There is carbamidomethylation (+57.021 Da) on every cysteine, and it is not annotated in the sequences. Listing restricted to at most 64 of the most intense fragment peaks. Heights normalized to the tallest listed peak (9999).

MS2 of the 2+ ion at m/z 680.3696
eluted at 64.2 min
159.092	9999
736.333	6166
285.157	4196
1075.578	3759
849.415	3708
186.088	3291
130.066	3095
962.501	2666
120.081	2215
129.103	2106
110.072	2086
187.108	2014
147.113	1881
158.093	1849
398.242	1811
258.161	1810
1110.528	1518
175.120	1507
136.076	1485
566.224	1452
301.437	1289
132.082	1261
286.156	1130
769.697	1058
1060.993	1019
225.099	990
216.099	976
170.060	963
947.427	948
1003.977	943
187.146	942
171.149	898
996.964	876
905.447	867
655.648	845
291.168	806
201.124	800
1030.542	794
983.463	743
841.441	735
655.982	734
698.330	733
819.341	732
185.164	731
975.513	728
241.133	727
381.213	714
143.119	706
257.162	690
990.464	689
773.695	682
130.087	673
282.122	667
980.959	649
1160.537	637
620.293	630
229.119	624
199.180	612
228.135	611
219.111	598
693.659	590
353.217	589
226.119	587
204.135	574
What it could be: {"NAVLLLGLCDSGK": 0.99}
Modified residues: only the fixed ones; Calculated monoisotopic mass: 1358.7228 Da; Precursor mass error: +1.4 ppm; Share of listed intensity explained: 41%; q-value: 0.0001; Taxon: Danio rerio; Precursor neutral mass: 1358.725 Da
Ions assigned:
y1 147.113
y2 204.135
y3 291.168
y5 566.224
y7 736.333
y8 849.415
y9 962.501
y10 1075.578
b2 186.088
b3 285.157
b4 398.242
y1-H2O 129.103
y1-NH3 130.087
y2-NH3 187.108
b4-NH3 381.213
a2 158.093
a3 257.162

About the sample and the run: This sample is of Danio rerio origin. Digestion protease: trypsin. MS2 spectra: HCD, acquired on Q Exactive HF.